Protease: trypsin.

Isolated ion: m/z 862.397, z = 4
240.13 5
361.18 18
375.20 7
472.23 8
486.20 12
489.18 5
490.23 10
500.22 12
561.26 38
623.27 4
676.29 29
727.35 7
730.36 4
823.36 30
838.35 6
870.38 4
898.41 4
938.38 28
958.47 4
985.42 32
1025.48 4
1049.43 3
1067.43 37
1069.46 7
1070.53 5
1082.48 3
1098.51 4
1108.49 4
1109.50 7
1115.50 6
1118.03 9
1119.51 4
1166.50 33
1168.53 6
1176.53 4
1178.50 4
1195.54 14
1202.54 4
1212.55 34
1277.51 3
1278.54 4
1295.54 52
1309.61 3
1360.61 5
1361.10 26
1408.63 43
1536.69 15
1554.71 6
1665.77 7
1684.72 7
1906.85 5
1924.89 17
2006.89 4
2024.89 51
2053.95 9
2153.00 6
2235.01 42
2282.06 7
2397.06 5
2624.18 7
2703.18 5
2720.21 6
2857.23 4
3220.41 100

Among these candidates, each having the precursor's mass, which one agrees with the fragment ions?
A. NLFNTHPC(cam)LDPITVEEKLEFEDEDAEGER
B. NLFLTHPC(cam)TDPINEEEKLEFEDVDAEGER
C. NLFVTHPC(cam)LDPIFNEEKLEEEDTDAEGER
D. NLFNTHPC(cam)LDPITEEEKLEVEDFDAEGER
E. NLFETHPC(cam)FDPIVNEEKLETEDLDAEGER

NLFNTHPC(cam)LDPITEEEKLEVEDFDAEGER, option D. Number of matched b and y ions: 15 for A, 12 for B, 6 for C, 23 for D and 7 for E.

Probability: 99%
Marked peaks:
361.18: y3
490.23: y4
561.26: y5
676.29: y6
823.36: y7
938.38: y8
1067.43: y9
1166.50: y10
1295.54: y11
1408.63: y12
1536.69: y13
1665.77: y14
2024.89: y17
2235.01: y19
1118.03: y19++
2720.21: y23
1360.61: y23++
2857.23: y24
375.20: b3
727.35: b6
1212.55: b10
1309.61: b11
2624.18: b22
1049.43: y9-H2O
1277.51: y11-H2O
1906.85: y16-NH3
2006.89: y17-H2O
1109.50: y19-NH3++
2703.18: y23-NH3
472.23: b4-NH3
1195.54: b10-NH3
486.20: int PC(cam)LD